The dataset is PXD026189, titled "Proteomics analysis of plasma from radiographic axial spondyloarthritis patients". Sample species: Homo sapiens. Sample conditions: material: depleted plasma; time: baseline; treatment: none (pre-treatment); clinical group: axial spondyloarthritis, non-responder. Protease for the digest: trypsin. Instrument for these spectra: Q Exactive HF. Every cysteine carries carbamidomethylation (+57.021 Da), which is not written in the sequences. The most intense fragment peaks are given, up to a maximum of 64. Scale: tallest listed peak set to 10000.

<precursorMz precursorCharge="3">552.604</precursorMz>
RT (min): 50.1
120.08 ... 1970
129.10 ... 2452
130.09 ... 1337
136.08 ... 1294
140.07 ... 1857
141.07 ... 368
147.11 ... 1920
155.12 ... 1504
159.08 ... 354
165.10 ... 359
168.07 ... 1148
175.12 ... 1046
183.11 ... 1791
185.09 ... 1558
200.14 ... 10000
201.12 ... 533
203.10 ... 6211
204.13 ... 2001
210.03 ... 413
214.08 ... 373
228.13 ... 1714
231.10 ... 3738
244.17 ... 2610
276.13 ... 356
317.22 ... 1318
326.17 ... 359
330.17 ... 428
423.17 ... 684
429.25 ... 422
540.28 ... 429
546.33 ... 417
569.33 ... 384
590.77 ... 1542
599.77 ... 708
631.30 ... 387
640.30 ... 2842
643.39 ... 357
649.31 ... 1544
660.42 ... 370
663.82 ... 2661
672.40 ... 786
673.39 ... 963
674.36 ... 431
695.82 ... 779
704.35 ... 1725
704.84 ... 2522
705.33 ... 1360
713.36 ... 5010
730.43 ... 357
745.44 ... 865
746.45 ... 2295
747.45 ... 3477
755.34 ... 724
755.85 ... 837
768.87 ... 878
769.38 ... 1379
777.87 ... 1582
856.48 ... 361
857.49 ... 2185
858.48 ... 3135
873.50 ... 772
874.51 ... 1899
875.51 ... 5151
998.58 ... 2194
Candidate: TEVSSNHVLIYLDK and a calcium ion in place of two protons (+37.947 Da), position not fixed by the fragments
Confidence in the match: uncertain
Neutral mass: 1654.790 Da
Peak labels:
  129.10 y1-H2O
  130.09 y1-NH3
  136.08 Y immonium
  147.11 y1
  203.10 a2
  231.10 b2
  330.17 b3
  663.82 y11^2+
  704.35 y12-H2O^2+
  704.84 y12-NH3^2+
  713.36 y12^2+
  768.87 y13-H2O^2+
  769.38 y13-H2O^2+ 13C
  777.87 y13^2+